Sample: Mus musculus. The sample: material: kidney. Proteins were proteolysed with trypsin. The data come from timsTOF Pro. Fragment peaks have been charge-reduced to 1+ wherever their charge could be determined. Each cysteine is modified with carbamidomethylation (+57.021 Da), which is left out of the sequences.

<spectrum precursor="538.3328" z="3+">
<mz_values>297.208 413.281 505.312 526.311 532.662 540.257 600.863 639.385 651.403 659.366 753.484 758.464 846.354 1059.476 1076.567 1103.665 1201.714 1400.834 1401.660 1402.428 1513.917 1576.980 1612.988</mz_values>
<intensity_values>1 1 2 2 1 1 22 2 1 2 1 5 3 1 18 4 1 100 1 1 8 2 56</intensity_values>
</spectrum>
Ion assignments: y12(3+) = 505.31, y4 = 526.31, precursor-17(3+) = 532.66, y9(2+) = 600.86, y8 = 1103.67, y11 = 1400.83, y12 = 1513.92, precursor = 1612.99
Peptide matches:
#1 VITVPHK(+86.04)IITHLR [85%]
Mods: hydroxyisobutyrylation on K7
Chemical formula: C75H129N21O18
Theoretical neutral mass: 1611.9824 Da
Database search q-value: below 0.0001
Protein: Metaxin-1 (Mtx1, A0A6I8MWZ8)
Protein positions: 207-219
Taxon: Mus musculus
Neutral mass: 1611.977 Da
Order not fixed by the main ion series: T3-V4, H6-I9, T10-R13